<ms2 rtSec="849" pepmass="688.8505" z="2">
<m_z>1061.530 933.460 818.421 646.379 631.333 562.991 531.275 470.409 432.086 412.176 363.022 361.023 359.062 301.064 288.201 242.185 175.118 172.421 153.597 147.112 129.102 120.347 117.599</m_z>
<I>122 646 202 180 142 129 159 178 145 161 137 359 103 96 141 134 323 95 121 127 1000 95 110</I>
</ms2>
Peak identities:
y1 +R: 175.118
y2 +I: 288.201
y5 +KTE: 646.379
y7 +GD: 818.421
y8 +N(+0.98): 933.460
y9 +K: 1061.530
y9++: 531.275
y11++ +SL: 631.333
Proposed sequence: DSLKN(+0.98)GDKTEIR
Assignment confidence: very high
Other contenders: none found
Modifications: deamidation on N5; Molecular formula: C56H97N17O23; Calculated monoisotopic mass: 1375.6943 Da; Precursor mass error: -5.7 ppm; Intensity explained: 39%; Bond coverage: 7 of 11; From protein: Integration host factor (IHF), DNA-binding protein, beta subunit (ihfB, A0A0K2G866); Protein's organism: Nitrospira moscoviensis; Precursor neutral mass: 1375.686 Da

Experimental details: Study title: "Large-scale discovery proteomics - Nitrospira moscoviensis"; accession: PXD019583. In terms of species, the sample is from Nitrospira moscoviensis. Sample conditions: run type: fraction series; strain: M-1; genome: NZ_CP011801.1; material: cells; medium: NOB mineral salts medium with nitrite; setting: membrane bioreactor, steady state; extract: soluble protein fraction, high pH reversed-phase fractionated; fraction: high pH fraction 1. The peptides result from digestion with trypsin. The data come from Q Exactive.